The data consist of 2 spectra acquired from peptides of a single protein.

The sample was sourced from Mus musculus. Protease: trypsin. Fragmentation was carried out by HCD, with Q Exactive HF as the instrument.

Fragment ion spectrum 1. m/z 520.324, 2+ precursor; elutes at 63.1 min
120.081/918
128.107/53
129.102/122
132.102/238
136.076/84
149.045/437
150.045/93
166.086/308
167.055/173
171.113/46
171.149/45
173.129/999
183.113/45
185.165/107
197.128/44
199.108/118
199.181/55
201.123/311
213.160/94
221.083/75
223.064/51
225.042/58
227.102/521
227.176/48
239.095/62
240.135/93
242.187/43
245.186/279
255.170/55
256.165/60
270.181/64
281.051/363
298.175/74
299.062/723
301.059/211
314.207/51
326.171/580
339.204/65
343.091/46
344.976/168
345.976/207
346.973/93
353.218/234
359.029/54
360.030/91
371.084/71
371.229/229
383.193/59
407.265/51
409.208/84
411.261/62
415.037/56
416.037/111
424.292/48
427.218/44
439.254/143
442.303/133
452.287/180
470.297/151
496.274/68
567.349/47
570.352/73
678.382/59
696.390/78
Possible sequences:
- TVLGVPEVLL - 0.99
Fragment ions:
y1	132.102
y2	245.186
y5	570.352
b2	201.123
b3	314.207
b4	371.229
b5	470.297
b6	567.349
b7	696.390
y2-H2O	227.176
b2-H2O	183.113
b4-H2O	353.218
b5-H2O	452.287
b7-H2O	678.382
a2	173.129
a5	442.303
int(VLG)	270.181
int(VPE)	326.171
int(GVPE)	383.193
int(PEVL)	439.254

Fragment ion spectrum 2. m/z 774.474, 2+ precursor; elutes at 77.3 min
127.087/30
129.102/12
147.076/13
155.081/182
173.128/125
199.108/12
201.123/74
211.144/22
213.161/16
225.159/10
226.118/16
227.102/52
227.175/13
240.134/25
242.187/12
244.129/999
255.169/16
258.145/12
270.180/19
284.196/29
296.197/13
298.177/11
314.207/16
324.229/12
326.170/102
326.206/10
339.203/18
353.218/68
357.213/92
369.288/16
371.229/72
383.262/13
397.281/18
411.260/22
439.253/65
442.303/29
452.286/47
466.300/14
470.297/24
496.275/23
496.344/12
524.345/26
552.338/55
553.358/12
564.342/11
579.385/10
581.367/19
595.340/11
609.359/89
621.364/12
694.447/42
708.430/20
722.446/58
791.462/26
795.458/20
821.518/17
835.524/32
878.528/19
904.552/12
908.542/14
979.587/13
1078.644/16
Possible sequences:
- TVLGVPEVLLGILPGA - 0.99
Fragment ions:
y2	147.076
y3	244.129
y4	357.213
b2	201.123
b3	314.207
b4	371.229
b5	470.297
b8	795.458
b9	908.542
b11	1078.644
y3-H2O	226.118
y4-H2O	339.203
b3-H2O	296.197
b4-H2O	353.218
b5-H2O	452.286
a2	173.128
a5	442.303
int(PG-CO)	127.087
int(PG)	155.081
int(PE-CO)	199.108
int(LP)	211.144
int(VL)	213.161
int(PE)	227.102
int(LL)	227.175
int(VLG)	270.180
int(LLG)	284.196
int(ILP)	324.229
int(VPE)	326.170
int(VLLG)	383.262
int(LLGI)	397.281
int(PEVL)	439.253
int(PEVLL)	552.338
int(PEVLLG)	609.359

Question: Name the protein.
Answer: Trifunctional enzyme subunit alpha, mitochondrial (Hadha, Q8BMS1).

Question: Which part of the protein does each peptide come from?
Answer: TVLGVPEVLL (167-176), TVLGVPEVLLGILPGA (167-182).

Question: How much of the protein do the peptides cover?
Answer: They cover 16 of 763 residues (2%).